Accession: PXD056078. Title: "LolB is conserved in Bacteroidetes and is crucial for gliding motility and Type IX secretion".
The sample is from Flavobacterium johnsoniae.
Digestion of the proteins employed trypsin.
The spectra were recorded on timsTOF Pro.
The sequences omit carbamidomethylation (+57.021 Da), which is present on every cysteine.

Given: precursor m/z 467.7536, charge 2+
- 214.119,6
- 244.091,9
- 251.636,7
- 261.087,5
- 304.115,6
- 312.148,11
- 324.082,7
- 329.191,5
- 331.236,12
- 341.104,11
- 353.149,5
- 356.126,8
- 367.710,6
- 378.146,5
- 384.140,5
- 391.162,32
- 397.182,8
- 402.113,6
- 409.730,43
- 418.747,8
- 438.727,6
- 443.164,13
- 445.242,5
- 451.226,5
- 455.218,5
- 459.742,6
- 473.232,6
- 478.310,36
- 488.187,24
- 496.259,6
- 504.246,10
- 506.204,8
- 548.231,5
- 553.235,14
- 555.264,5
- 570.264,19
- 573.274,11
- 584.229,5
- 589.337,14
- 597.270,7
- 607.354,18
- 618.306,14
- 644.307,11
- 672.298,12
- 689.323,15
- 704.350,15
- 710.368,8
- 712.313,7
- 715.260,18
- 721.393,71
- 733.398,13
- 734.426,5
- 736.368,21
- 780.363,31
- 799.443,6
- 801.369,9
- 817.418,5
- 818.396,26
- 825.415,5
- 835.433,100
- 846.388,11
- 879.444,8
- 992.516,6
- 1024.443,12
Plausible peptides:
* VNNEFLAK | 99%
Formula: C42H67N11O13
Backbone bonds with an ion: 5 of 7
Peak labels:
214.119,b2
331.236,y3
391.162,NEF internal
478.310,y4
504.246,NEFL internal
589.337,y5-H2O
607.354,y5
704.350,y6-NH3
721.393,y6
817.418,y7-H2O
818.396,y7-NH3
835.433,y7